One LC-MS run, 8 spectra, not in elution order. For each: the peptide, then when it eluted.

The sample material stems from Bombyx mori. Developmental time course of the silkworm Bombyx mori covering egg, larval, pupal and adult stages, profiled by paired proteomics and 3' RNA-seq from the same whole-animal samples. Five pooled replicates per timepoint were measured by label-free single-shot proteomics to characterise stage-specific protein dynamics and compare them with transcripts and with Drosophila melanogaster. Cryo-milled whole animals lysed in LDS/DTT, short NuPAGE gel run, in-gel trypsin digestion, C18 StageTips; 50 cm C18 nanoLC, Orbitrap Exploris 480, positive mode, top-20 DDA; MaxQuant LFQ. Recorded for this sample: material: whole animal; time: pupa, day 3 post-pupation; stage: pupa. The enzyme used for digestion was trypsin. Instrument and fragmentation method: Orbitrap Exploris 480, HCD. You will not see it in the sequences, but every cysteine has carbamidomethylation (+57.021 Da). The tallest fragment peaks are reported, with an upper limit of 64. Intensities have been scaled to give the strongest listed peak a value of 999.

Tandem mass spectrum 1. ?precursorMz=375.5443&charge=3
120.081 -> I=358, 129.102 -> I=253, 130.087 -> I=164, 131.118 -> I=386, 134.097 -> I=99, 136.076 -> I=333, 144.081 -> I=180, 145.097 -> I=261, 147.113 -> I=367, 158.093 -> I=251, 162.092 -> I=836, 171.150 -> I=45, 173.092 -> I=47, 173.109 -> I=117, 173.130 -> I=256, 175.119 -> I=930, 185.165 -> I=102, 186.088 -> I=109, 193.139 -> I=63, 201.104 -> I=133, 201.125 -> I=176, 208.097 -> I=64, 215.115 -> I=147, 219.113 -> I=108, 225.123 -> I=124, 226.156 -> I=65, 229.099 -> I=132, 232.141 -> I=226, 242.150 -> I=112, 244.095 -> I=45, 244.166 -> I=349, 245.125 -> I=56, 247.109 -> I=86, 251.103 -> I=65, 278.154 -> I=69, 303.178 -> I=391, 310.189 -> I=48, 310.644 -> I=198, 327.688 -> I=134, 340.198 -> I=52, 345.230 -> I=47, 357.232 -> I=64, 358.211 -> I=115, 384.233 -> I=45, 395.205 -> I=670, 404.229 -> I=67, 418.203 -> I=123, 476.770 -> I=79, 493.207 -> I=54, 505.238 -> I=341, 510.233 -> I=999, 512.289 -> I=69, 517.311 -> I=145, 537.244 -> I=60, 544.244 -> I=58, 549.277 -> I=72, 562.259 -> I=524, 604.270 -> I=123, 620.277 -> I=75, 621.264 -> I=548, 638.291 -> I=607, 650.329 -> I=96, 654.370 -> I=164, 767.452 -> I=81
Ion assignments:
y1 +R 175.119
y3 +QT 404.229
y4 +L 517.311
y5 +H 654.370
y5(2+) 327.688
y6 +L 767.452
y6(2+) 384.233
y8(2+) +GQ 476.770
y9(2+) +A 512.289
b2 +TA 173.092
y1-NH3 158.093
a2 145.097
Rank 1: TAGQLHLQTR, 0.99
Elution time: 35.5 minutes

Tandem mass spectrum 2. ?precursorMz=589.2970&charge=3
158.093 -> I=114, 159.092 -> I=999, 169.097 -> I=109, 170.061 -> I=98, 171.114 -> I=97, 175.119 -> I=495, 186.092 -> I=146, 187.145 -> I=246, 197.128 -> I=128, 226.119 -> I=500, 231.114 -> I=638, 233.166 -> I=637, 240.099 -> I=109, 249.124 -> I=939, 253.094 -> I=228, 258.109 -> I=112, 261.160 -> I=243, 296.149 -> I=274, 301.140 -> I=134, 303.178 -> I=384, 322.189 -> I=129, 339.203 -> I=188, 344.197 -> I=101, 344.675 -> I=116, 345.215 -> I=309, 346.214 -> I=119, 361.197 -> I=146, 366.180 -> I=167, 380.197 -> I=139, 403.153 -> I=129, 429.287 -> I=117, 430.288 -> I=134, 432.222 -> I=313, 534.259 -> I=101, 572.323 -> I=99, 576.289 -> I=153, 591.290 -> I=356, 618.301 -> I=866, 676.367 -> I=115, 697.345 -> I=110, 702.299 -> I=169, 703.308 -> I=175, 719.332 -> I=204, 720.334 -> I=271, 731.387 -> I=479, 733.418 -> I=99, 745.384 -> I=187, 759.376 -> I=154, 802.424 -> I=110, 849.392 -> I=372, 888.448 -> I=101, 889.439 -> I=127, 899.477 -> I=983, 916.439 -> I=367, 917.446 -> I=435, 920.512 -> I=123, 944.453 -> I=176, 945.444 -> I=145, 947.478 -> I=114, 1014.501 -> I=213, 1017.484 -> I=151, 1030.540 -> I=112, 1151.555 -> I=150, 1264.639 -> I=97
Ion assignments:
y1 +R 175.119
y2 +Q 303.178
y3 +E 432.222
y4 +W 618.301
y5 +L 731.387
y6 +A 802.424
y7 +P 899.477
y8 +D 1014.501
y9 +H 1151.555
y9(2+) 576.289
y10 +L 1264.639
y12(2+) +PQ 745.384
y1-NH3 158.093
y4-NH3(2+) 301.140
b7-H2O 849.392
b9-H2O 1017.484
a2 249.124
PA internal 169.097
PQ internal 226.119
EQ-H2O internal 240.099
HD internal 253.094
EQ internal 258.109
PQL internal 339.203
LHD internal 366.180
PQLHD internal 591.290
imm W 159.092
Rank 1: EFPQLHDPALWEQR, 0.99
Elution time: 86.9 minutes

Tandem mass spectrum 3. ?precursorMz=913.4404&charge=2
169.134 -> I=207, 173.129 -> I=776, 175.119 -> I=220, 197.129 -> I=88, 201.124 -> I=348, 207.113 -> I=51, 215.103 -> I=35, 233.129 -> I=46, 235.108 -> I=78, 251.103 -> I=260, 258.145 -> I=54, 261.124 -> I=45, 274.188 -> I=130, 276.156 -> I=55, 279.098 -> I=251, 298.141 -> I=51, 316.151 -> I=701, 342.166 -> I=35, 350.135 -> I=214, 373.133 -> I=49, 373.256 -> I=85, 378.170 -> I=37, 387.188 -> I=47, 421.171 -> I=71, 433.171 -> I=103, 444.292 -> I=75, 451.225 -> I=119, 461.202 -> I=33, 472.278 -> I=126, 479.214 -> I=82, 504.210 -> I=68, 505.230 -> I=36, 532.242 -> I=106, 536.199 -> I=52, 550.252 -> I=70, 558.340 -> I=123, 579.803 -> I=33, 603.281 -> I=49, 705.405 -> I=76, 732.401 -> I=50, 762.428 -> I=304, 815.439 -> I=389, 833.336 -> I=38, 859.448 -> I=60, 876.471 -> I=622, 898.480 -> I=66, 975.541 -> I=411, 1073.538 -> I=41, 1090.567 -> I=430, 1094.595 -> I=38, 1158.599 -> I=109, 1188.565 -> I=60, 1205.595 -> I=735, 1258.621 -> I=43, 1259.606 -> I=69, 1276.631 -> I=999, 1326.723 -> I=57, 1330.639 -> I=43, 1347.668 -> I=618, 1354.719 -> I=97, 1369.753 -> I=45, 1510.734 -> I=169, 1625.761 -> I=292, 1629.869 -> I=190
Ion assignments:
y1 +R 175.119
y2 +V 274.188
y3 +V 373.256
y4 +A 444.292
y5 +N 558.340
y6 +F 705.405
y7 +G 762.428
y8 +N 876.471
y9 +V 975.541
y10 +D 1090.567
y11 +D 1205.595
y12 +A 1276.631
y13 +A 1347.668
y14 +Y 1510.734
y15 +D 1625.761
b2 +TV 201.124
b3 +D 316.151
b4 +Y 479.214
b5 +A 550.252
y8-NH3 859.448
y10-NH3 1073.538
y11-NH3 1188.565
y12-H2O 1258.621
y12-NH3 1259.606
y13-NH3 1330.639
b3-H2O 298.141
b4-H2O 461.202
b5-H2O 532.242
b6-H2O 603.281
b8-H2O 833.336
a2 173.129
YA-CO internal 207.113
VD internal 215.103
YA internal 235.108
DY-CO internal 251.103
DY internal 279.098
DYA internal 350.135
AADD internal 373.133
VDY internal 378.170
DYAA internal 421.171
Rank 1: TVDYAADDVNGFNAVVR, 0.99
Elution time: 83.2 minutes

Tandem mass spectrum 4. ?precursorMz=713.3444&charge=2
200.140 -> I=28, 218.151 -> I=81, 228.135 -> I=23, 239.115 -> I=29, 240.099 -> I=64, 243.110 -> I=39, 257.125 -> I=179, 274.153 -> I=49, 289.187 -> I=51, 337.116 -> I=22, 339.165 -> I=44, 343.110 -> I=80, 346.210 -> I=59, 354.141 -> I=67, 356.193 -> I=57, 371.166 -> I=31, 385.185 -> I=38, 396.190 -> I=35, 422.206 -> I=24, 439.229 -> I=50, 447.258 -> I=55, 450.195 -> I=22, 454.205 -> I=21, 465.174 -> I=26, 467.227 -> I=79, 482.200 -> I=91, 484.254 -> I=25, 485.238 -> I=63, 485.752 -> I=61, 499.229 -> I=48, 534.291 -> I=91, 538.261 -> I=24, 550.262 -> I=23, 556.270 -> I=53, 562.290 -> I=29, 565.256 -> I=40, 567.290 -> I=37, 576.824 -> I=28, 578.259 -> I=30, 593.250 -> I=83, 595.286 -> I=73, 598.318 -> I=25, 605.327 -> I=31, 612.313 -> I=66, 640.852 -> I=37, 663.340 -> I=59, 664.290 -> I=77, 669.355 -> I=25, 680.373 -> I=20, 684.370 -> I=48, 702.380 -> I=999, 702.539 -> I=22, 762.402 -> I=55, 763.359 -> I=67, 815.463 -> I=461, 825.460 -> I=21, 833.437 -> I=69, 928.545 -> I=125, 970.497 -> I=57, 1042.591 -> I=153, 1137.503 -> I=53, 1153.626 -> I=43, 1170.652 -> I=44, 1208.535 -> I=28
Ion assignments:
y2 +AK 218.151
y3 +A 289.187
y6 +GTD 562.290
y7 +T 663.340
y8 +V 762.402
y9 +A 833.437
y10 +H 970.497
y10(2+) 485.752
b3 +(-17.03)-QAC 343.110
b5 +IH 593.250
b6 +A 664.290
b7 +V 763.359
b11 1137.503
b12 +A 1208.535
y2-H2O 200.140
a5 565.256
Rank 1: (-17.03)-QACIHAVTGTDAAK, 0.99
Further peaks fit a co-eluting peptide: GAQQNIIPASTGAAK, charge 2, m/z 713.89; its peaks: b3 257.125, y4 346.210, b4 385.185, y5 447.258, b5 499.229, y6 534.291, y7 605.327, b6 612.313, y8 702.380, y9 815.463, y10 928.545, y11 1042.591, y12 1170.652
Elution time: 49.9 minutes

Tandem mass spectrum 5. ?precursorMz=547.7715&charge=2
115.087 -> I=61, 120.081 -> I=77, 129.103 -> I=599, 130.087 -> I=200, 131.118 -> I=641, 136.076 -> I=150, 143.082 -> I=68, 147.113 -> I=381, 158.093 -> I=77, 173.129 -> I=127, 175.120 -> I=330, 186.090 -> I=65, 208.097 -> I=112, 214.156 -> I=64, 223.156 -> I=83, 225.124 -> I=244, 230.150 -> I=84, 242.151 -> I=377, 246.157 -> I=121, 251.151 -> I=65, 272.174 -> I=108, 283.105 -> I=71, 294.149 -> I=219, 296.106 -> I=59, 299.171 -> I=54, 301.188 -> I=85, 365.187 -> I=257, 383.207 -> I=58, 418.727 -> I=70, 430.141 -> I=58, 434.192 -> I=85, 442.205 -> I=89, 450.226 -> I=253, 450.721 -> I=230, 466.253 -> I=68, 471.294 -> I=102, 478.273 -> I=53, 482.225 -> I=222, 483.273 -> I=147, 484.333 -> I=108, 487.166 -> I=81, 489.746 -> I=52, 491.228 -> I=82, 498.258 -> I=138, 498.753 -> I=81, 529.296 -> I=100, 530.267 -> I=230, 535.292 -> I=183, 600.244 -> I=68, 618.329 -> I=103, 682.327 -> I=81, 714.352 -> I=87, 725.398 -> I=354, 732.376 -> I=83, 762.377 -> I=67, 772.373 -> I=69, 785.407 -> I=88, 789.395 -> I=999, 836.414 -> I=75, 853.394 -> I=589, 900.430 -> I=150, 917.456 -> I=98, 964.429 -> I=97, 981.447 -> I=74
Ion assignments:
y1 +K 147.113
y2 +M(+15.99) 294.149
y3 +A 365.187
y4 +L 478.273
y5 +G 535.292
y6 +M(+15.99) 682.327
y8 +GN 853.394
y9 +Q 981.447
y9(2+) 491.228
b2 +IQ 242.151
b3 +G 299.171
y1-H2O 129.103
y1-NH3 130.087
y2-CH4SO 230.150
y3-CH4SO 301.188
y5-CH4SO 471.294
y6-CH4SO 618.329
y7-CH4SO 732.376
y8-CH4SO 789.395
y9-CH4SO 917.456
y9-NH3 964.429
b2-NH3 225.124
b6-NH3 600.244
a2 214.156
Rank 1: IQGNM(+15.99)GLAM(+15.99)K, 0.99
Elution time: 29.0 minutes

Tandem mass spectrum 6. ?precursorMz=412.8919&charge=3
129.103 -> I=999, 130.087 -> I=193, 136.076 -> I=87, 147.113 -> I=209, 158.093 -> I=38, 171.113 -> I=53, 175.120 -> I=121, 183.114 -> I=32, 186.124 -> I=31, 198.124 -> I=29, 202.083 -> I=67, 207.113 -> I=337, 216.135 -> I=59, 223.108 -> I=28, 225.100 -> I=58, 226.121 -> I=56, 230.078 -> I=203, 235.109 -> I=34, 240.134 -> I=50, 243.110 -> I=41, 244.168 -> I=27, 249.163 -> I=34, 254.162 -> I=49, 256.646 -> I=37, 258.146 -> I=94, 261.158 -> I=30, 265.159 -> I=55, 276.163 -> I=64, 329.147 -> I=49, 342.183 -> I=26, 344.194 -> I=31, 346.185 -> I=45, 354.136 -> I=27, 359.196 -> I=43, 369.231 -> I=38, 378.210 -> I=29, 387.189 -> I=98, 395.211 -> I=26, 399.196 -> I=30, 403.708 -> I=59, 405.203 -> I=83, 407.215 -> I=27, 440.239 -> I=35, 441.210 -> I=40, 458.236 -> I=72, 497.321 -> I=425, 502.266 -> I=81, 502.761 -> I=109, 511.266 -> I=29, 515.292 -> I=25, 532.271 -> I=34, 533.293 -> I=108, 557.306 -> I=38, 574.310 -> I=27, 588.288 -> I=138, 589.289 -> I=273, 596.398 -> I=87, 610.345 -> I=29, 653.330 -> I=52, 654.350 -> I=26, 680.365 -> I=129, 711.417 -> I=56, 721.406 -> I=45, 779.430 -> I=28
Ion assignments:
y1 +K 147.113
y3 +EE 405.203
y4 +K 533.293
y5 +F 680.365
y6 +V 779.430
y8(2+) +QN 511.266
b2 +SK 216.135
b3 +Q 344.194
b4 +N 458.236
b5 +V 557.306
y1-H2O 129.103
y1-NH3 130.087
y2-H2O 258.146
y3-H2O 387.189
y4-H2O 515.292
y8-H2O(2+) 502.266
y8-NH3(2+) 502.761
b2-H2O 198.124
b4-NH3 441.210
prec-NH3(3+) 407.215
Rank 1: SKQNVFKEEK, 0.99
Elution time: 20.6 minutes

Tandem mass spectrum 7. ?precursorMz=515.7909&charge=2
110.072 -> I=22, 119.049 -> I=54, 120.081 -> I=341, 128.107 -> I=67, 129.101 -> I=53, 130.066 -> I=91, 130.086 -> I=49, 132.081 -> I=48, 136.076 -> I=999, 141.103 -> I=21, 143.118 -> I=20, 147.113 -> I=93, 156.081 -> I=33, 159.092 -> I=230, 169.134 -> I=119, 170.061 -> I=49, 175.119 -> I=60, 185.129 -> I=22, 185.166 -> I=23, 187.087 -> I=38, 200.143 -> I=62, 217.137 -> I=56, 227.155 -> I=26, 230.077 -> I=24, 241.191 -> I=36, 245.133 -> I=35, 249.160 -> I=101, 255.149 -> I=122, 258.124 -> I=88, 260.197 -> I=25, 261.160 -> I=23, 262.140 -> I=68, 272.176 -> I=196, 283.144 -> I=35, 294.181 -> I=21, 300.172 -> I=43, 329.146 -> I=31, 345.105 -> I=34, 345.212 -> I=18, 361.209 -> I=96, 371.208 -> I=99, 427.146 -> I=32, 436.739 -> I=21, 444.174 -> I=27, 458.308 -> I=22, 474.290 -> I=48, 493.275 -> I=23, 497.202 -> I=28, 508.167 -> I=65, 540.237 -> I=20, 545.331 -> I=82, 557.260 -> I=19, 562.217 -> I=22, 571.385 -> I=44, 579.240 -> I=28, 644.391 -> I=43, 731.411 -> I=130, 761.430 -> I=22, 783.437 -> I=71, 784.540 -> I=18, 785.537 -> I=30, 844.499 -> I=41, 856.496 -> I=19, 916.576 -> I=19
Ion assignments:
y1 +K 147.113
y2 +D 262.140
y3 +V 361.209
y4 +I 474.290
y5 +A 545.331
y6 +W 731.411
y7 +L 844.499
b2 +WL 300.172
y1-H2O 129.101
y1-NH3 130.086
a2 272.176
LWA internal 371.208
imm W 159.092
Rank 1: WLWAIVDK, 0.99
Elution time: 104.0 minutes

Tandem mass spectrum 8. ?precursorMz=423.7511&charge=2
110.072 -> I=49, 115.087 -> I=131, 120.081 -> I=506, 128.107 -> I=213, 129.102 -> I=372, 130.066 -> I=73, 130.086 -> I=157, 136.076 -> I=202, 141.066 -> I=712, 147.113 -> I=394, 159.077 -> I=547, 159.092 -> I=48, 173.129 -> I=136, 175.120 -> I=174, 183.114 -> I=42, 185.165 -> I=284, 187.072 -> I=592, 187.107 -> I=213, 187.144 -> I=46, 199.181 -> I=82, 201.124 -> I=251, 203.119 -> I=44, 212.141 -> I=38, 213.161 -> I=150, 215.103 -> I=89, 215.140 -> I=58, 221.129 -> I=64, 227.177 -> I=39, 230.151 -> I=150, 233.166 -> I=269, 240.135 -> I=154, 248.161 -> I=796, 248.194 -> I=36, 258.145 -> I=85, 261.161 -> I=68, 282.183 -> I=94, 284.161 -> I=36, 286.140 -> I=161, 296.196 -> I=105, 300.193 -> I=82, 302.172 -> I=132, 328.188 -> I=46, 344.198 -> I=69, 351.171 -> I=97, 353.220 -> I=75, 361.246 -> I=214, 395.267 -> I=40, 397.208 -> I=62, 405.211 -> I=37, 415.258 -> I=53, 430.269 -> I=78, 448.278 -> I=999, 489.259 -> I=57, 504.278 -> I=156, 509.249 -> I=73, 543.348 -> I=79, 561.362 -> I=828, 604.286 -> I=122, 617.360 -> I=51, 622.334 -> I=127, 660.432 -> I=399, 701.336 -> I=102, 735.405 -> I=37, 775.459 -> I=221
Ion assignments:
y1 +K 147.113
y2 +T 248.161
y3 +L 361.246
y4 +S 448.278
y5 +I 561.362
y6 +V 660.432
y7 +D 775.459
b2 +AD 187.072
b3 +V 286.140
y1-H2O 129.102
y1-NH3 130.086
y2-H2O 230.151
y4-H2O 430.269
y5-H2O 543.348
a2 159.077
a3 258.145
IS-CO internal 173.129
IS-H2O internal 183.114
VI-CO internal 185.165
DV-CO internal 187.107
LT-CO internal 187.144
IS internal 201.124
VI internal 213.161
DV internal 215.103
LT internal 215.140
VIS-H2O internal 282.183
SLT-H2O internal 284.161
VIS internal 300.193
SLT internal 302.172
DVI internal 328.188
ISLT internal 415.258
Rank 1: ADVISLTK, 0.99
Elution time: 55.4 minutes